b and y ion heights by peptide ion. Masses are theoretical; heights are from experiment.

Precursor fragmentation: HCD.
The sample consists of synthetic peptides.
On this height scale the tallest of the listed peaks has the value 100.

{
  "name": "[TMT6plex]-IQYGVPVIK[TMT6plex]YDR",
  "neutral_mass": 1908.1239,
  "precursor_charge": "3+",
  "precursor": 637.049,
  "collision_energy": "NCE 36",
  "msms": [[175.119,100,"y1"],[227.108,2,"y3^2"],[290.146,4,"y2"],[343.254,39,"b1"],[405.737,4,"y4^2"],[453.209,6,"y3"],[462.279,5,"y5^2"],[471.313,40,"b2"],[560.340,59,"y7^2"],[609.874,4,"y8^2"],[634.376,13,"b3"],[638.385,9,"y9^2"],[691.398,62,"b4"],[719.916,13,"y10^2"],[728.968,9,"b9^2"],[783.946,26,"y11^2"],[790.466,46,"b5"],[810.467,8,"y4"],[868.013,50,"b11^2"],[887.519,1,"b6"],[923.551,7,"y5"],[986.587,6,"b7"],[1022.620,4,"y6"],[1099.671,2,"b8"],[1119.672,45,"y7"],[1218.741,2,"y8"],[1275.762,9,"y9"],[1438.826,7,"y10"],[1566.884,1,"y11"]]
}

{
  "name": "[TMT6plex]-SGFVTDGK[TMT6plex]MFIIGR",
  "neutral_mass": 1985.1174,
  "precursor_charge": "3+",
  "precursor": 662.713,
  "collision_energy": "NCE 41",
  "msms": [[175.119,100,"y1"],[232.140,21,"y2"],[317.202,22,"b1"],[345.224,20,"y3"],[374.224,18,"b2"],[458.309,11,"y4"],[521.292,49,"b3"],[547.341,4,"y7^2"],[575.852,100,"y8^2"],[605.377,11,"y5"],[620.361,28,"b4"],[625.861,39,"b8^2"],[633.366,7,"y9^2"],[683.889,8,"y10^2"],[691.381,33,"b9^2"],[721.408,7,"b5"],[733.424,5,"y11^2"],[736.417,9,"y6"],[764.915,34,"b10^2"],[806.958,2,"y12^2"],[821.457,10,"b11^2"],[835.469,7,"y13^2"],[836.435,41,"b6"],[877.999,2,"b12^2"],[906.510,11,"b13^2"],[1150.697,8,"y8"],[1366.771,3,"y10"]]
}

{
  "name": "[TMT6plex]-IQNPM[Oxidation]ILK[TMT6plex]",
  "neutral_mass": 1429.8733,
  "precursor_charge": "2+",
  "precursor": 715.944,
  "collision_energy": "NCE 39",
  "msms": [[343.254,100,"b1"],[376.276,83,"y1"],[423.770,6,"y5^2"],[471.313,86,"b2"],[489.360,55,"y2"],[585.356,85,"b3"],[602.444,26,"y3"],[682.409,8,"b4"],[829.444,5,"b5"],[846.532,10,"y5"],[942.528,3,"b6"],[960.575,2,"y6"],[1055.612,3,"b7"],[1088.634,2,"y7"]]
}

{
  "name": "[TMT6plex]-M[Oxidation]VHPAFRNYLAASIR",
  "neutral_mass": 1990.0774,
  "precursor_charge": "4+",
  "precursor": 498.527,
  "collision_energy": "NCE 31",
  "msms": [[175.119,10,"y1"],[288.203,2,"y2"],[307.170,13,"b3^2"],[362.202,1,"b7^3"],[375.235,5,"y3"],[377.206,10,"b1"],[391.215,1,"b5^2"],[400.217,1,"b8^3"],[446.272,13,"y4"],[454.253,1,"y8^2"],[454.571,4,"b9^3"],[460.258,30,"y12^3"],[476.274,18,"b2"],[492.266,3,"b10^3"],[505.944,1,"y13^3"],[515.945,2,"b11^3"],[517.309,30,"y5"],[532.304,1,"y9^2"],[539.624,1,"b12^3"],[568.634,1,"b13^3"],[605.838,16,"y10^2"],[613.333,17,"b3"],[630.393,5,"y6"],[641.357,26,"y11^2"],[689.883,100,"y12^2"],[737.895,1,"b10^2"],[758.413,1,"y13^2"],[773.414,2,"b11^2"],[793.457,2,"y7"],[852.448,1,"b13^2"],[907.500,2,"y8"]]
}

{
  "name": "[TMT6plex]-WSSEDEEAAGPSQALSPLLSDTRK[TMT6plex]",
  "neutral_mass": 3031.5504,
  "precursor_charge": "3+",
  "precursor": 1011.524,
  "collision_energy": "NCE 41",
  "msms": [[317.216,40,"y3^2"],[376.276,43,"y1"],[416.250,40,"b1"],[474.787,3,"y6^2"],[503.282,28,"b2"],[532.377,4,"y2"],[579.856,30,"y8^2"],[590.314,17,"b3"],[623.372,16,"y9^2"],[633.424,100,"y3"],[679.914,4,"y10^2"],[715.432,5,"y11^2"],[719.356,30,"b4"],[748.451,6,"y4"],[834.383,83,"b5"],[871.504,5,"y14^2"],[900.015,5,"y15^2"],[948.568,12,"y6"],[963.426,48,"b6"],[1061.652,6,"y7"],[1092.468,66,"b7"],[1158.704,48,"y8"],[1163.505,51,"b8"],[1234.542,38,"b9"],[1245.736,28,"y9"],[1291.564,32,"b10"],[1358.820,15,"y10"],[1429.858,9,"y11"],[1475.649,3,"b12"],[1557.916,2,"y12"],[1644.948,3,"y13"]]
}

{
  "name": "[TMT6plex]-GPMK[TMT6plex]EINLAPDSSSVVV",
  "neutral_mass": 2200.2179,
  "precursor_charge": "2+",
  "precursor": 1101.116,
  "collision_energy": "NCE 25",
  "msms": [[217.155,2,"y2"],[287.192,3,"b1"],[671.402,13,"b8^2"],[706.920,56,"b9^2"],[789.399,37,"y8"],[812.960,49,"b11^2"],[856.476,9,"b12^2"],[860.436,9,"y9"],[899.992,19,"b13^2"],[943.508,42,"b14^2"],[993.043,99,"b15^2"],[1001.585,4,"b5"],[1042.577,100,"b16^2"],[1087.563,3,"y11"],[1114.669,8,"b6"],[1228.712,6,"b7"],[1341.797,16,"b8"],[1412.834,35,"b9"]]
}

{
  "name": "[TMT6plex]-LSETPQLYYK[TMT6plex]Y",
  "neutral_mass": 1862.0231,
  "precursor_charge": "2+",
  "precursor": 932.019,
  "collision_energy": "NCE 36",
  "msms": [[343.254,57,"b1"],[430.286,33,"b2"],[539.339,65,"y2"],[559.329,100,"b3"],[660.377,96,"b4"],[702.402,78,"y3"],[757.429,2,"b5"],[841.482,29,"b10^2"],[865.466,64,"y4"],[885.488,61,"b6"],[978.550,34,"y5"],[998.572,46,"b7"],[1106.608,9,"y6"],[1161.635,38,"b8"],[1203.661,92,"y7"],[1304.709,20,"y8"],[1324.699,17,"b9"],[1433.751,8,"y9"],[1520.783,25,"y10"]]
}

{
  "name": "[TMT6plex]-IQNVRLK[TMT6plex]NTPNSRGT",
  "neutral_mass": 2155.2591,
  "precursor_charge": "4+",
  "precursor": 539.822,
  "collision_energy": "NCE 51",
  "msms": [[120.066,20,"y1"],[177.087,5,"y2"],[316.162,24,"y6^2"],[333.188,6,"y3"],[343.254,100,"b1"],[420.220,13,"y4"],[420.766,14,"b5^2"],[437.627,4,"b7^3"],[471.313,93,"b2"],[475.642,11,"b8^3"],[477.308,3,"b6^2"],[509.324,7,"b9^3"],[534.263,14,"y5"],[579.689,3,"b11^3"],[585.356,77,"b3"],[602.336,3,"y9^2"],[608.700,4,"b12^3"],[631.316,53,"y6"],[658.878,4,"y10^2"],[684.424,20,"b4"],[732.363,7,"y7"],[843.484,4,"y13^2"],[846.406,10,"y8"],[953.609,4,"b6"]]
}